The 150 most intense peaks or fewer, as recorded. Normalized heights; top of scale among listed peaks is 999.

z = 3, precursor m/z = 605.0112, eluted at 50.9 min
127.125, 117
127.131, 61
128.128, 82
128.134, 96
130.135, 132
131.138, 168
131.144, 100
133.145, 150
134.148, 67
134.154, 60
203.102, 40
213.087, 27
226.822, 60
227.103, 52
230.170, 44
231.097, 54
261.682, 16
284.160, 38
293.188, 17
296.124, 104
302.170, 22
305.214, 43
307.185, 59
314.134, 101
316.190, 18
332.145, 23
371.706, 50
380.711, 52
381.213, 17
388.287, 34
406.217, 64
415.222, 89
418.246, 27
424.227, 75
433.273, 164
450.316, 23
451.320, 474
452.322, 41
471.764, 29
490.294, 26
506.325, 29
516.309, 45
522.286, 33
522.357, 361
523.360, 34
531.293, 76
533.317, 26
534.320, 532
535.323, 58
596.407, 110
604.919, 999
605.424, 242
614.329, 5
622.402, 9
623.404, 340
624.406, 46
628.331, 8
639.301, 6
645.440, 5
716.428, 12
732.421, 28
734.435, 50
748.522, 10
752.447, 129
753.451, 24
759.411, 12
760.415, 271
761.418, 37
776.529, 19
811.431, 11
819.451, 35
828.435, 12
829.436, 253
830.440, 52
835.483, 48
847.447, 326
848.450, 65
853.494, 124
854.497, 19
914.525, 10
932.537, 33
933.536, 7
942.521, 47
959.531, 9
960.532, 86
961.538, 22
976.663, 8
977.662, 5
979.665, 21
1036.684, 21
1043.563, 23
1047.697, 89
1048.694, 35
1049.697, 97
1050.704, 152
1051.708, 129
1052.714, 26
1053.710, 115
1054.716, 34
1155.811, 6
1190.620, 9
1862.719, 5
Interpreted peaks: 451.320 y1+, 522.357 y2+, 261.682 y2++, 623.404 y3+, 752.447 y4+, 853.494 y5+, 433.273 b1+, 534.320 b2+, 760.415 b4+, 847.447 b5+, 960.532 b6+, 1190.620 b8+, 734.435 y4-H2O+, 835.483 y5-H2O+, 418.246 y5-H2O++, 516.309 b2-H2O+, 829.436 b5-H2O+, 942.521 b6-H2O+, 1043.563 b7-H2O+, 506.325 a2+, 732.421 a4+, 819.451 a5+, 932.537 a6+, 203.102 int. TE-CO, 213.087 int. TE-H2O, 227.103 int. PE, 231.097 int. TE, 284.160 int. SIT-H2O, 296.124 int. PES-H2O, 302.170 int. SIT, 314.134 int. PES, 332.145 int. TET, 305.214 tag ion, 127.125 tag reporter, 127.131 tag reporter, 128.128 tag reporter, 128.134 tag reporter, 130.135 tag reporter, 131.138 tag reporter, 131.144 tag reporter, 133.145 tag reporter, 134.148 tag reporter, 134.154 tag reporter, 452.322 y1+ iso1, 523.360 y2+ iso1, 535.323 b2+ iso1, 624.406 y3+ iso1, 753.451 y4+ iso1, 761.418 b4+ iso1, 830.440 b5-H2O+ iso1, 848.450 b5+ iso1, 854.497 y5+ iso1, 933.536 a6+ iso1, 961.538 b6+ iso1
ID: [TMTpro]-QTPESITETAK[TMTpro], very strong
Molecular formula: C66[13C]14H135N15[15N]4O27
Calculated monoisotopic mass: 1812.0126 Da
Error: -0.5 ppm
Matched intensity: 64%
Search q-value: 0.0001
Organism: Bdellovibrio bacteriovorus
Precursor neutral mass: 1812.012 Da

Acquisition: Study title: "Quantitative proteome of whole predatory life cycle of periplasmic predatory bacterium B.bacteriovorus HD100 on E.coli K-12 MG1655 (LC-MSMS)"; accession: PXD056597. Organism of origin: Bdellovibrio bacteriovorus HD100. Experimental condition: strain: HD100 and K-12 MG1655; material: cell pellet; genotype: wild type; medium: Ca/HEPES buffer. The protease here was trypsin. Source instrument: Orbitrap Fusion Lumos.